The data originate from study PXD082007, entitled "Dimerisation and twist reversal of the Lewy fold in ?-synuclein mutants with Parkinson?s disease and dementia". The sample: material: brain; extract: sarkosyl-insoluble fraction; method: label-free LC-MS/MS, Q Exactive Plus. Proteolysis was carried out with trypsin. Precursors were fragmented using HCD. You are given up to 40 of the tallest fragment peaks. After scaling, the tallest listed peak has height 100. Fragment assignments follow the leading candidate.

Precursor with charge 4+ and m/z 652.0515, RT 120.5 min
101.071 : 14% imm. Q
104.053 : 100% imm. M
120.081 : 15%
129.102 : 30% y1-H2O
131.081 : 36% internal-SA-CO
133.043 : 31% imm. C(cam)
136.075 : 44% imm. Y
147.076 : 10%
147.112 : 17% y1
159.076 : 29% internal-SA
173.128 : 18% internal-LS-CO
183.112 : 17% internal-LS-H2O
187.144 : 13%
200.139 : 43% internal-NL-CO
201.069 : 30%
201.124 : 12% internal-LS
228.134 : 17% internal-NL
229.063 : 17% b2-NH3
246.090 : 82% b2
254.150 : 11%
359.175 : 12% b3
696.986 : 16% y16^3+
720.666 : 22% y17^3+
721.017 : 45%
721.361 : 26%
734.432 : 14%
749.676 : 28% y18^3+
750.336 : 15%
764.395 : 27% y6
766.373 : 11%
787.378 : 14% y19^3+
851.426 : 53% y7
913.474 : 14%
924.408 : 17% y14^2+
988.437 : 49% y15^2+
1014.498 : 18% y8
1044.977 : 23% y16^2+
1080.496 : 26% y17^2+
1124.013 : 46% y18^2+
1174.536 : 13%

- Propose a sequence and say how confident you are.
  MNLSAIQDREIC[Carbamidomethyl]C[Carbamidomethyl]YSISC[Carbamidomethyl]KEK [almost certain, 99%]

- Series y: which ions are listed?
  y1, y6, y7, y8, y14, y15, y16, y17, y18 and y19.

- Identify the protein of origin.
  ADP-ribosylation factor-like protein 8A (ARL8A, Q96BM9), residues 147 to 167; the same sequence is also encoded elsewhere (other genes: 1).

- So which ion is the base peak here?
  The signal at m/z 104.053 is annotated imm. M: the immonium ion of methionine.

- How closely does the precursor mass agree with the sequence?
  Taking 652.0524 as the calculated m/z, the error equals -1.4 ppm.